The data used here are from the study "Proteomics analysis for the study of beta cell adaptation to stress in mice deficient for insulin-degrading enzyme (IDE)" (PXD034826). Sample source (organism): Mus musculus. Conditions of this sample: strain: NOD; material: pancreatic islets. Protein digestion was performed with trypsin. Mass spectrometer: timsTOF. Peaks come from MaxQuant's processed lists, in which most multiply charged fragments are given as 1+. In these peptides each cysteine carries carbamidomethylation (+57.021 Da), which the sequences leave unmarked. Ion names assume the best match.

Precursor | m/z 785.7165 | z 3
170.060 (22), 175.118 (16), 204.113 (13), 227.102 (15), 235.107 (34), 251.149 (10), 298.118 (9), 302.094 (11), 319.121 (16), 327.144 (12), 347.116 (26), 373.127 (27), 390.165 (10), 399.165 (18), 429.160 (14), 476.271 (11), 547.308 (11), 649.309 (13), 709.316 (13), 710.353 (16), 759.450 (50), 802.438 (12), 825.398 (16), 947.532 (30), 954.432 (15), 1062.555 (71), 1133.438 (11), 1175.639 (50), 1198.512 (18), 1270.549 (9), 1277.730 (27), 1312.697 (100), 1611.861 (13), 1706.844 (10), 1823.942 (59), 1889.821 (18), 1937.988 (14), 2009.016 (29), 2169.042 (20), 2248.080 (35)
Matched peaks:
y12: 1312.697
y10: 1062.555
y16: 1823.942
y7: 759.450
y11: 1175.639
y9: 947.532
y18: 2009.016
b2: 347.116
y19: 2169.042
int PDW: 399.165
a2: 319.121
y1: 175.118
y17: 1937.988
y14: 1611.861
int PDWIH: 649.309
int IH: 251.149
Shortlist:
  WCANPDWIHIDSTPFAGLVR, probability 99%
Modifications: only the fixed ones
Formula: C108H155N29O29S
Monoisotopic mass: 2354.1266 Da
Mass error: +0.4 ppm
Intensity explained: 58%
Bond coverage: 11 of 19
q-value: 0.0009
Source protein: Glucose-6-phosphatase 2 (G6pc2, Q9Z186)
Residues: 242-261
Protein's organism: Mus musculus
Precursor neutral mass: 2354.128 Da
Order not shown by the fragments: P5-D6, W7-I8, S12-T13, P14-V19